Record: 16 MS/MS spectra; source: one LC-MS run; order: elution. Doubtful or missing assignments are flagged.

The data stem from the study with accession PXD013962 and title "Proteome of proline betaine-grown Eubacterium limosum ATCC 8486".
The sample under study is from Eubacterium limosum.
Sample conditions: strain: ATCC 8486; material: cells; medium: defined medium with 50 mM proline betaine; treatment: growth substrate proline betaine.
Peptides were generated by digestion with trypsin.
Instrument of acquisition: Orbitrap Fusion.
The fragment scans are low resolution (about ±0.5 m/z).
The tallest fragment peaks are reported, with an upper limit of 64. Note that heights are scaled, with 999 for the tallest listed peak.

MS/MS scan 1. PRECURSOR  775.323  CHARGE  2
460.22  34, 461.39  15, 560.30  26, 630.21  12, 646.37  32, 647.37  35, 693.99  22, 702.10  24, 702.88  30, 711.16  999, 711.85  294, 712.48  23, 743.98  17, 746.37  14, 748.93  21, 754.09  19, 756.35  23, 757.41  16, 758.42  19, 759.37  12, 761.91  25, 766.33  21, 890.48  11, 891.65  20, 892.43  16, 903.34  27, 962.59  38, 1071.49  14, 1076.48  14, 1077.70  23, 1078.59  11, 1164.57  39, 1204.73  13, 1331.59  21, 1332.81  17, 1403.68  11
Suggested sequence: GAPC[+57.0215]SDADESVN[+0.9840]QAK, moderate, 80%; or GAPC[+57.0215]SDADESVNQ[+0.9840]AK, very low, 15%
Protein's organism: Eubacterium limosum
Ions assigned (first sequence): 647.37 [y6], 962.59 [y9 +ADE], 1077.70 [y10 +D], 1164.57 [y11 +S], 711.16 [y13^2 +PC[+57.0215]], 903.34 [b9], 756.35 [b8-H2O], 766.33 [parent-H2O^2], 1078.59 [y10 M+1]

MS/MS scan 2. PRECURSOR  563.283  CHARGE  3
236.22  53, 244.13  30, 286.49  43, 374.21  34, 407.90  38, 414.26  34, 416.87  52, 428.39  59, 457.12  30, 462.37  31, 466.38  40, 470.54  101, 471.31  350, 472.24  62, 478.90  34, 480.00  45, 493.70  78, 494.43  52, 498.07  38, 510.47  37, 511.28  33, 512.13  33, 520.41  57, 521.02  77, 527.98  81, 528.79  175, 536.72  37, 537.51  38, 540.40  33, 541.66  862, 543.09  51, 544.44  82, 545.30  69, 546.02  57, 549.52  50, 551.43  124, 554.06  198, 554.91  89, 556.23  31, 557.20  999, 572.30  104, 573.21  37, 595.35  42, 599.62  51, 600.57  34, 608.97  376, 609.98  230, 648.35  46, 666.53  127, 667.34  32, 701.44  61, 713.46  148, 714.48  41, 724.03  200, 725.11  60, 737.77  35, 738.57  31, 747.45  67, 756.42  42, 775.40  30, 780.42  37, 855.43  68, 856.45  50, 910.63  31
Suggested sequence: DQYHVIVMETPAQR picked at isotope +1, very high, 99%
PTMs: none | Bond coverage: 8 of 13
Ions assigned: 374.21 [y3 +AQR], 471.31 [y4 +P], 572.30 [y5 +T], 701.44 [y6 +E], 416.87 [y7^2 +M], 466.38 [y8^2 +V], 244.13 [b2 +DQ], 544.44 [b4 +YH], 756.42 [b6 +VI], 855.43 [b7 +V], 608.97 [b10^2 +MET], 713.46 [y12-H2O^2], 557.20 [parent-H2O^3], 472.24 [y4 M+1], 573.21 [y5 M+1]

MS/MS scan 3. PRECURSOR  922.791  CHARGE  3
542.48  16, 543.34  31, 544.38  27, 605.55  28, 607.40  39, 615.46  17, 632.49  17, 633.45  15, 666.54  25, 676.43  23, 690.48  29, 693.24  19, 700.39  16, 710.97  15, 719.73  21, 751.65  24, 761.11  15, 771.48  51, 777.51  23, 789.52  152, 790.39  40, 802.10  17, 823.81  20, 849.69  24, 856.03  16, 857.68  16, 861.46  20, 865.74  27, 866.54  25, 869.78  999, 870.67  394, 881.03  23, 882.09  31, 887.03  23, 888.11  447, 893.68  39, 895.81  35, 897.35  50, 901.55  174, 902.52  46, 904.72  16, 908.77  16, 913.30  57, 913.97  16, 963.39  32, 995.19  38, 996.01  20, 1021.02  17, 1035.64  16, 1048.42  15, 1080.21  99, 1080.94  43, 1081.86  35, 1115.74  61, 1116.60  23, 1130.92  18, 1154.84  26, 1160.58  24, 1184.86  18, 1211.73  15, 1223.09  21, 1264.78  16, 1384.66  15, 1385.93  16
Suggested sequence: IALTHAGISVGEDGGSHQSVEDVALM[+15.9949]R picked at isotope +1, high, 90%
PTMs: oxidation on M26 | Bond coverage: 5 of 26
Ions assigned: 605.55 [y5], 751.65 [y14^2], 995.19 [y19^2], 1080.21 [y21^2 +GI], 1115.74 [y22^2 +A], 607.40 [b6], 777.51 [b8 +GI]

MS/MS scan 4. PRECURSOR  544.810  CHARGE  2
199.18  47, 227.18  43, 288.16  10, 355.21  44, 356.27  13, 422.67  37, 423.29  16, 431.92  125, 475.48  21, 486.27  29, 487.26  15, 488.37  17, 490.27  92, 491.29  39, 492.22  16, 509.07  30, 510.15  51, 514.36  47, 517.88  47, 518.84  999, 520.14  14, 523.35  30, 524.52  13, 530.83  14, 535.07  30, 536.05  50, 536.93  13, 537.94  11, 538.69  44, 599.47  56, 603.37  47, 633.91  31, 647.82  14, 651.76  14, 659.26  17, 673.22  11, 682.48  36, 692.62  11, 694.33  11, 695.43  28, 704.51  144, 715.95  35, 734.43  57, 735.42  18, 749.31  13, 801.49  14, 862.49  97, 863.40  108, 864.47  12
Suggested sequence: LIQMIN[+0.9840]SLR, high, 90%
PTMs: deamidation on N6 | Bond coverage: 4 of 8
Ions assigned: 490.27 [y4], 603.37 [y5 +I], 734.43 [y6 +M], 862.49 [y7 +Q], 431.92 [y7^2], 227.18 [b2 +LI], 355.21 [b3 +Q], 486.27 [b4 +M], 599.47 [b5 +I], 199.18 [a2], 356.27 [b3 M+1], 491.29 [y4 M+1], 735.42 [y6 M+1]

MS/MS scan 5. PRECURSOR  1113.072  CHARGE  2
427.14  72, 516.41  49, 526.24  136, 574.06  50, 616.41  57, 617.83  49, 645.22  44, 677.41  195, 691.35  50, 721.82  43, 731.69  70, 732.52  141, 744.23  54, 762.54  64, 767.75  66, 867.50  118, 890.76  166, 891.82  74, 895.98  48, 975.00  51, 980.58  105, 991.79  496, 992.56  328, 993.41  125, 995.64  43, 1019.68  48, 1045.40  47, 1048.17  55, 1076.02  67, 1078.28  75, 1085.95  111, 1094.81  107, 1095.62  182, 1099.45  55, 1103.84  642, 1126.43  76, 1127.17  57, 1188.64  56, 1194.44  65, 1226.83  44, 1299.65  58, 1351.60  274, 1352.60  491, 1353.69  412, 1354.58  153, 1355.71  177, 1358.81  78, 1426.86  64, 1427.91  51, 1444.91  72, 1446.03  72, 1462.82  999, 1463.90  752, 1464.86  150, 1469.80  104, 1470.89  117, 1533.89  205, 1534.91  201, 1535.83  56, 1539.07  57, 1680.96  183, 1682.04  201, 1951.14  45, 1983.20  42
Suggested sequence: ETVDVFAPGSQILSTTSTDKK picked at isotope +1, high, 90%
PTMs: none | Bond coverage: 7 of 20
Ions assigned: 867.50 [y8], 980.58 [y9 +L], 1462.82 [y14], 1533.89 [y15 +A], 767.75 [y15^2], 1680.96 [y16 +F], 890.76 [y17^2 +V], 1048.17 [y20^2 +TVD], 691.35 [b6], 427.14 [b4-H2O], 526.24 [b5-H2O], 744.23 [b7-H2O], 1226.83 [b12-H2O], 1426.86 [b14-H2O], 516.41 [a5], 1103.84 [parent-H2O^2], 1427.91 [b14-H2O M+1], 1463.90 [y14 M+1], 1534.91 [y15 M+1], 1682.04 [y16 M+1]

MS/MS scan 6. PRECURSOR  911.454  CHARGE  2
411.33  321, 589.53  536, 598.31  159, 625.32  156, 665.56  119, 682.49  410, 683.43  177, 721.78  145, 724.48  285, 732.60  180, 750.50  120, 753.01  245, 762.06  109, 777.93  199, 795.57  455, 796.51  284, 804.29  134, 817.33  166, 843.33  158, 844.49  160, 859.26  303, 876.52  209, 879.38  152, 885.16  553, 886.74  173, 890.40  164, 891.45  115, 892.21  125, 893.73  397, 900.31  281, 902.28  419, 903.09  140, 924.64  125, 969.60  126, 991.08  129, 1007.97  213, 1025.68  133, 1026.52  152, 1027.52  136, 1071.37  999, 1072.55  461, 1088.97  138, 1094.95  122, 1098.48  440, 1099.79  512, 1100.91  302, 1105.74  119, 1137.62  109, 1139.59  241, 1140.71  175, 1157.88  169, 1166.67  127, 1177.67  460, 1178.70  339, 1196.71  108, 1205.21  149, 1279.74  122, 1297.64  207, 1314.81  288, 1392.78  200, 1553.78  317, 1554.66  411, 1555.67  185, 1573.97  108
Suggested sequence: MVYLSDSTEIGTIYTK picked at isotope +1, very high, 99%
PTMs: none | Bond coverage: 8 of 15
Ions assigned: 411.33 [y3 +YTK], 625.32 [y5 +TI], 682.49 [y6 +G], 795.57 [y7 +I], 924.64 [y8 +E], 1025.68 [y9 +T], 1314.81 [y12 +SDS], 1026.52 [b9], 1139.59 [b10 +I], 1196.71 [b11 +G], 1297.64 [b12 +T], 1279.74 [b12-H2O], 1392.78 [b13-H2O], 902.28 [parent-H2O^2], 683.43 [y6 M+1], 1140.71 [b10 M+1]

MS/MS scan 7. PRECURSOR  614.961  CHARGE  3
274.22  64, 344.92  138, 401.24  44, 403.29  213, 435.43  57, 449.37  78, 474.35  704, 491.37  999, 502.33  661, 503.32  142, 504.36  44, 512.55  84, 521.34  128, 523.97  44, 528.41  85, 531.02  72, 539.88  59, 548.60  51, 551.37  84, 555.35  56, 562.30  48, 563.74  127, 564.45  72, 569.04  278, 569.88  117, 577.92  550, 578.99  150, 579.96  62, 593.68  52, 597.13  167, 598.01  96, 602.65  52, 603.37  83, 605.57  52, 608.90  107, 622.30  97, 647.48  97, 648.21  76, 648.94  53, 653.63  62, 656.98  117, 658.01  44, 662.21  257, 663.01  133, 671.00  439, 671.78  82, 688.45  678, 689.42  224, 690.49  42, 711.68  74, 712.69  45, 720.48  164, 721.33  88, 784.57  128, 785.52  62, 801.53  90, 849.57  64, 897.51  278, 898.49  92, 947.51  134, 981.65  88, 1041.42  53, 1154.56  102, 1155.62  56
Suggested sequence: VDMHTPDMNLWVEVR picked at isotope +1, high, 90%
PTMs: none | Bond coverage: 6 of 14 | Protein's organism: Eubacterium limosum
Ions assigned: 274.22 [y2 +VR], 403.29 [y3 +E], 502.33 [y4 +V], 688.45 [y5 +W], 344.92 [y5^2], 801.53 [y6 +L], 401.24 [y6^2], 523.97 [y8^2 +MN], 1041.42 [b9], 521.34 [b9^2], 1154.56 [b10 +L], 577.92 [b10^2], 671.00 [b11^2 +W], 720.48 [b12^2 +V], 449.37 [y7-H2O^2], 569.04 [b10-H2O^2], 608.90 [parent-H2O^3], 503.32 [y4 M+1], 689.42 [y5 M+1], 1155.62 [b10 M+1]

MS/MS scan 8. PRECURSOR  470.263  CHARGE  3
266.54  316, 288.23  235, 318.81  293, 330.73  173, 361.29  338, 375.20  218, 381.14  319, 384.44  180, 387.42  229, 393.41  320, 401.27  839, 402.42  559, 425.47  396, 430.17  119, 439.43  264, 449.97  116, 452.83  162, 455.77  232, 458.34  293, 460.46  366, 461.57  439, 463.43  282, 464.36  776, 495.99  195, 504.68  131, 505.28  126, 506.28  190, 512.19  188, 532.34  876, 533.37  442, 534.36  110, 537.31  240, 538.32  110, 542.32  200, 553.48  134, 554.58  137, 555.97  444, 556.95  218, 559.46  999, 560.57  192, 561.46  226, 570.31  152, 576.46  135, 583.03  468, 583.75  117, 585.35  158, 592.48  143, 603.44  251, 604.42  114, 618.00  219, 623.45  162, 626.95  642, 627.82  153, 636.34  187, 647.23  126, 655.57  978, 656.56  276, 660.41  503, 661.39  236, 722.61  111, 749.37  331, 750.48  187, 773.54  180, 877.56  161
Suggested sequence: VGLGHGN[+0.9840]LGAMLLR, high, 95%
PTMs: deamidation on N7 | Bond coverage: 10 of 13 | Protein's organism: Eubacterium limosum
Ions assigned: 288.23 [y2 +LR], 401.27 [y3 +L], 532.34 [y4 +M], 603.44 [y5 +A], 660.41 [y6 +G], 330.73 [y6^2], 773.54 [y7 +L], 387.42 [y7^2], 570.31 [y11^2], 626.95 [y12^2 +L], 655.57 [y13^2 +G], 636.34 [b7], 318.81 [b7^2], 749.37 [b8 +L], 375.20 [b8^2], 877.56 [b10 +GA], 439.43 [b10^2], 504.68 [b11^2 +M], 561.46 [b12^2 +L], 618.00 [b13^2 +L], 585.35 [y5-H2O], 604.42 [y5 M+1], 661.39 [y6 M+1], 750.48 [b8 M+1]

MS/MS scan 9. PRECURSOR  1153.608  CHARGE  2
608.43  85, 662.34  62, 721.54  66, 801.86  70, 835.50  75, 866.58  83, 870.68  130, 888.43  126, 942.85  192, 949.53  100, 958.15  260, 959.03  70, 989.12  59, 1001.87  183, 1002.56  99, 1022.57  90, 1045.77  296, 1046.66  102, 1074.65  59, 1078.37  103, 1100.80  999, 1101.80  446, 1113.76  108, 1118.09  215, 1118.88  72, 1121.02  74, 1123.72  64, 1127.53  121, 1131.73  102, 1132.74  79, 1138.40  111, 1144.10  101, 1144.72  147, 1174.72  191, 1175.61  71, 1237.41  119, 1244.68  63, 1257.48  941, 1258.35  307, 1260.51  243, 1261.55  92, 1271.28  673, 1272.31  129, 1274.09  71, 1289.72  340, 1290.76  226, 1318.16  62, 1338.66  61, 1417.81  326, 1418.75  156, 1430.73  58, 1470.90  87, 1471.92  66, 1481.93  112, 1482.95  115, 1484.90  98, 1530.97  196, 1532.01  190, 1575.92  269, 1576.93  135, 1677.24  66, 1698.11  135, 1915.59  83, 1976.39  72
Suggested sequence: GVFSPSSIIKDEPINIGGYSPK picked at isotope +1, very high, 99%
PTMs: none | Bond coverage: 11 of 21
Ions assigned: 608.43 [y6], 721.54 [y7 +I], 835.50 [y8 +N], 1045.77 [y10 +PI], 1174.72 [y11 +E], 1289.72 [y12 +D], 1417.81 [y13 +K], 1530.97 [y14 +I], 958.15 [y18^2], 1001.87 [y19^2 +S], 662.34 [b7], 888.43 [b9 +II], 1131.73 [b11 +KD], 1260.51 [b12 +E], 1470.90 [b14 +PI], 1698.11 [b16 +NI], 870.68 [b9-H2O], 1113.76 [b11-H2O], 1144.10 [parent-H2O^2], 1046.66 [y10 M+1], 1132.74 [b11 M+1], 1175.61 [y11 M+1], 1261.55 [b12 M+1], 1290.76 [y12 M+1], 1418.75 [y13 M+1], 1471.92 [b14 M+1], 1532.01 [y14 M+1]

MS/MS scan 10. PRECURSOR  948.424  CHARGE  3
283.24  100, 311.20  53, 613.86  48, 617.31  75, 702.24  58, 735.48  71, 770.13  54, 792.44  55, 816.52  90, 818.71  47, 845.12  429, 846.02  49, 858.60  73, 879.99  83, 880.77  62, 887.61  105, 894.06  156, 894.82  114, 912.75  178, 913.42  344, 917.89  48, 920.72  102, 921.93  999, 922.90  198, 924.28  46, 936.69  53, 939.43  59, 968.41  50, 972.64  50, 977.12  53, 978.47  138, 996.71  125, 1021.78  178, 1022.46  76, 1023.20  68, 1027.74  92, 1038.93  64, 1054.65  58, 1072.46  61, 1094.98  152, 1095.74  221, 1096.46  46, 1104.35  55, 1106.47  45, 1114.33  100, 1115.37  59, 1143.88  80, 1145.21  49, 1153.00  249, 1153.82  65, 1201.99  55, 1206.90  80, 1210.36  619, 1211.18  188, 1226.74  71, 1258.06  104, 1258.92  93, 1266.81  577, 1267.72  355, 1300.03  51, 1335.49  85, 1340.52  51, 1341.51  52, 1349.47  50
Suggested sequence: YFLDDFSDEQ[+0.9840]IKDC[+57.0215]IHNAYYTGK, low, 55%; or YFLDDFSDEQIKDC[+57.0215]IHNAYYTGK picked at isotope +1, very low, 10%
Ions assigned (first sequence): 702.24 [y6], 816.52 [y7 +N], 1226.74 [y10 +C[+57.0215]IH], 613.86 [y10^2], 1341.51 [y11 +D], 735.48 [y12^2 +K], 920.72 [y15^2 +EQ[+0.9840]I], 978.47 [y16^2 +D], 1021.78 [y17^2 +S], 1095.74 [y18^2 +F], 1153.00 [y19^2 +D], 1210.36 [y20^2 +D], 1266.81 [y21^2 +L], 845.12 [y21^3], 311.20 [b2 +YF], 1258.06 [y21-H2O^2], 1114.33 [b9-H2O], 283.24 [a2], 1115.37 [b9-H2O M+1]

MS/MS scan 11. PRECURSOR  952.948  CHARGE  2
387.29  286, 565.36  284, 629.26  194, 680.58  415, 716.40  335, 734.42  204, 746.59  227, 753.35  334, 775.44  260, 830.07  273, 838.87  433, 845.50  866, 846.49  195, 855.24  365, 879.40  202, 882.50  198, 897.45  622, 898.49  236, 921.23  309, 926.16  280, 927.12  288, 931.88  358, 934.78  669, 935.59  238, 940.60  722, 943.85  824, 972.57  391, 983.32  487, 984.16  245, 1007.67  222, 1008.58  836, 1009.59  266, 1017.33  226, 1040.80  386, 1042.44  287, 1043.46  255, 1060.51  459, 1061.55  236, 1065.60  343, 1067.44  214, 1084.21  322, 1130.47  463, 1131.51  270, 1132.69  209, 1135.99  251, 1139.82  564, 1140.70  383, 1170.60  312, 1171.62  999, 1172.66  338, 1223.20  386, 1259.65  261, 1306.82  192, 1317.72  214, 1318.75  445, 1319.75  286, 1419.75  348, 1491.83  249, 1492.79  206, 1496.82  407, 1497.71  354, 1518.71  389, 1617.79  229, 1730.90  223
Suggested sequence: DLQETFYYN[+0.9840]DEVVLR, high, 85%
PTMs: deamidation on N9 | Bond coverage: 9 of 14 | Protein's organism: Eubacterium limosum
Ions assigned: 387.29 [y3 +VLR], 845.50 [y7], 1008.58 [y8 +Y], 1171.62 [y9 +Y], 1318.75 [y10 +F], 1419.75 [y11 +T], 838.87 [y13^2 +QE], 734.42 [b6], 897.45 [b7 +Y], 1060.51 [b8 +Y], 1518.71 [b12], 1617.79 [b13 +V], 1730.90 [b14 +L], 830.07 [y13-H2O^2], 716.40 [b6-H2O], 879.40 [b7-H2O], 1042.44 [b8-H2O], 943.85 [parent-H2O^2], 846.49 [y7 M+1], 898.49 [b7 M+1], 1009.59 [y8 M+1], 1061.55 [b8 M+1], 1172.66 [y9 M+1], 1319.75 [y10 M+1]

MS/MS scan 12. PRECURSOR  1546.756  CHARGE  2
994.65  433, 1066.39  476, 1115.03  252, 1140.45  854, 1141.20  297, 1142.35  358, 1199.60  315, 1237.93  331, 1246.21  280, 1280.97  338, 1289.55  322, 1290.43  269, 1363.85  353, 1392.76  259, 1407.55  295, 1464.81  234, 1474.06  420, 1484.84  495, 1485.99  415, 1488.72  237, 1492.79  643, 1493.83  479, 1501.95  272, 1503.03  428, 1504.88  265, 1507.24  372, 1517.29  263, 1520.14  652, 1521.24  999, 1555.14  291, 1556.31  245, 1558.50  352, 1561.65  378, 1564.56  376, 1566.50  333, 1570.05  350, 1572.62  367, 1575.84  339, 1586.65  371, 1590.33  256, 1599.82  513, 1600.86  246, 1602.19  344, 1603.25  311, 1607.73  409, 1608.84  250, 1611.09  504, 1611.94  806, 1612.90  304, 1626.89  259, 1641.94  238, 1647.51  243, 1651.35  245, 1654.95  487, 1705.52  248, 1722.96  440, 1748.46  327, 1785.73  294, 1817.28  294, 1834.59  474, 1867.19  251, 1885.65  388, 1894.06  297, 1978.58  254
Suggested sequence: YDKEQHLWVAVDDNVATIGITDFAQDK picked at isotope +1, moderate, 65%
Ions assigned: 994.65 [y9], 1492.79 [y14], 1607.73 [y15 +D], 1722.96 [y16 +D], 1407.55 [y25^2], 1199.60 [b9], 1484.84 [b12 +AVD], 1599.82 [b13 +D], 1485.99 [b12 M+1], 1493.83 [y14 M+1], 1600.86 [b13 M+1], 1608.84 [y15 M+1]

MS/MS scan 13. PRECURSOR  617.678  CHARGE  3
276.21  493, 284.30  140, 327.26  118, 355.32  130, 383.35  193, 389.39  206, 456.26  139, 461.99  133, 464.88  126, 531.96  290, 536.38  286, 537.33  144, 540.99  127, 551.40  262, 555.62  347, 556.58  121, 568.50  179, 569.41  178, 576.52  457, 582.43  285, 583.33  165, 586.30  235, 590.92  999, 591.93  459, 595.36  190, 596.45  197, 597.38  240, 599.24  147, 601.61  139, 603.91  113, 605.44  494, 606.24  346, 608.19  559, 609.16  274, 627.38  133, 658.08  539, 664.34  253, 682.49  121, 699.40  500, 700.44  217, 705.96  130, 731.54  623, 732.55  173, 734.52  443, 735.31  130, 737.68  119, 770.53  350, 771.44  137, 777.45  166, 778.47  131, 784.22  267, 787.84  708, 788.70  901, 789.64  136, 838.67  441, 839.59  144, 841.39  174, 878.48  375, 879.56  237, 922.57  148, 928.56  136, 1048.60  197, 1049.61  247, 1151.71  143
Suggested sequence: VAIVGGGPTGISAAYFLTR picked at isotope +1, very high, 99%
PTMs: none | Bond coverage: 11 of 18 | Protein's organism: Eubacterium limosum
Ions assigned: 276.21 [y2 +TR], 389.39 [y3 +L], 536.38 [y4 +F], 699.40 [y5 +Y], 770.53 [y6 +A], 841.39 [y7 +A], 928.56 [y8 +S], 464.88 [y8^2], 705.96 [y14^2], 734.52 [y15^2 +G], 784.22 [y16^2 +V], 284.30 [b3 +VAI], 383.35 [b4 +V], 922.57 [b11], 461.99 [b11^2], 1151.71 [b14 +SAA], 576.52 [b14^2], 658.08 [b15^2 +Y], 731.54 [b16^2 +F], 787.84 [b17^2 +L], 838.67 [b18^2 +T], 682.49 [y5-NH3], 531.96 [b13-H2O^2], 540.99 [b13^2 or y10-H2O^2], 700.44 [y5 M+1], 771.44 [y6 M+1]

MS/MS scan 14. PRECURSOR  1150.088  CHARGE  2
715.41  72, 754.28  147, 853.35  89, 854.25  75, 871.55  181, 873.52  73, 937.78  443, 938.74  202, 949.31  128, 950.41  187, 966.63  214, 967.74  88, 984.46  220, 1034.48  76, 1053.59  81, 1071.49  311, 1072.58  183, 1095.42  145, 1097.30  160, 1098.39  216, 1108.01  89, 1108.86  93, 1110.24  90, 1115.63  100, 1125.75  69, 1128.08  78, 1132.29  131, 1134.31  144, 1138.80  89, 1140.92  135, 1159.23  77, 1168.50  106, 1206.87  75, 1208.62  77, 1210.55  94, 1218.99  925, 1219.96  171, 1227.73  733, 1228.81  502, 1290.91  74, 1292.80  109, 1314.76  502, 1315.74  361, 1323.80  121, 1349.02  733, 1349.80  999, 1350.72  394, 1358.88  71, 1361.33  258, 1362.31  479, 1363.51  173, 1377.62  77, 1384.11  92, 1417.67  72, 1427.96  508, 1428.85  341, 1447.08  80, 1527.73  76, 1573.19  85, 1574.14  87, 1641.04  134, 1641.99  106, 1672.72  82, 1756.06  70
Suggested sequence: EWQVDGGVLSPELSAAEAAGLAK picked at isotope +1, high, 90%
PTMs: none | Bond coverage: 7 of 22
Ions assigned: 1227.73 [y13], 1314.76 [y14 +S], 1427.96 [y15 +L], 1641.04 [y18 +GGV], 1756.06 [y19 +D], 715.41 [b6], 871.55 [b8 +GV], 984.46 [b9 +L], 1071.49 [b10 +S], 1168.50 [b11 +P], 754.28 [b7-H2O], 853.35 [b8-H2O], 966.63 [b9-H2O], 1053.59 [b10-H2O], 1140.92 [parent-H2O^2], 967.74 [b9-H2O M+1], 1072.58 [b10 M+1], 1228.81 [y13 M+1], 1315.74 [y14 M+1], 1428.85 [y15 M+1], 1641.99 [y18 M+1]

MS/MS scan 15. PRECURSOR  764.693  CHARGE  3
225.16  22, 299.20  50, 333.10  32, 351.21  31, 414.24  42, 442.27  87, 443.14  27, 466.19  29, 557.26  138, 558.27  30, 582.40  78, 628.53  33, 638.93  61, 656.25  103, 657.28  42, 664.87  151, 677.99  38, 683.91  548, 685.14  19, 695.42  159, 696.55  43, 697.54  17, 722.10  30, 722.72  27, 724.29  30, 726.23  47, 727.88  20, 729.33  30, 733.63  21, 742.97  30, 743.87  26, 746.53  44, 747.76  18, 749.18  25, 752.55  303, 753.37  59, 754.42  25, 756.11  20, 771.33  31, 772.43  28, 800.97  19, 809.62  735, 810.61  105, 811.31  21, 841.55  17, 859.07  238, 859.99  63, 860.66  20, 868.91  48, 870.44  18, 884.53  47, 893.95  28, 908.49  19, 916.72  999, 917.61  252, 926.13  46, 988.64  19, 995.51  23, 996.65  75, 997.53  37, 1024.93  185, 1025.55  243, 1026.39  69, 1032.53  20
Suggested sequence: ELGC[+57.0215]DVDILIDDMGSLHFNK picked at isotope +1, high, 85%
PTMs: carbamidomethylation on C4 | Bond coverage: 8 of 19
Ions assigned: 582.40 [y10^2], 638.93 [y11^2 +I], 695.42 [y12^2 +L], 809.62 [y14^2 +DI], 859.07 [y15^2 +V], 916.72 [y16^2 +D], 996.65 [y17^2 +C[+57.0215]], 664.87 [y17^3], 1024.93 [y18^2 +G], 683.91 [y18^3], 225.16 [b2-H2O], 442.27 [b4-H2O], 557.26 [b5-H2O], 656.25 [b6-H2O], 771.33 [b7-H2O], 443.14 [b4-H2O M+1], 558.27 [b5-H2O M+1], 657.28 [b6-H2O M+1]

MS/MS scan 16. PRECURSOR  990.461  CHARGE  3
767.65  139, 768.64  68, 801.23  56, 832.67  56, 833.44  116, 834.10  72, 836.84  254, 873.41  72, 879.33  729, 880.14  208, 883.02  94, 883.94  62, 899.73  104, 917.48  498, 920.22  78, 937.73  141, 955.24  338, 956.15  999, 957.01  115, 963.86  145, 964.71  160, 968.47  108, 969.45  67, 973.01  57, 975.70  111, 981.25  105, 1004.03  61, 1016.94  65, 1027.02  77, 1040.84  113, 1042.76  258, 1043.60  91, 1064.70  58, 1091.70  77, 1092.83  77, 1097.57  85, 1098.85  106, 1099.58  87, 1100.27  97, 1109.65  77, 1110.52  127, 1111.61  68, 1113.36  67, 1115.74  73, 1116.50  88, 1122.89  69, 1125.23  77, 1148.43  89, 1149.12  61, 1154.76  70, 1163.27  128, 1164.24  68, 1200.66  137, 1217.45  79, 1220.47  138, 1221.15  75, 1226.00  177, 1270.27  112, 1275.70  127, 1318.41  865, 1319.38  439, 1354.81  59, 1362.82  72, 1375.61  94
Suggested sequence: GYNPVNQIVGYVMSGDPTYITSHN[+0.9840]DAR, moderate, 70%
Ions assigned: 801.23 [y7], 1275.70 [y11], 833.44 [y15^2], 883.02 [y16^2 +V], 964.71 [y17^2 +Y], 1163.27 [y21^2], 1220.47 [y22^2 +N], 1318.41 [y24^2 +PV], 879.33 [y24^3], 1375.61 [y25^2 +N], 917.48 [y25^3], 1362.82 [b25^2], 968.47 [b9-NH3], 1042.76 [y19^2 or b10], 969.45 [b9-NH3 M+1]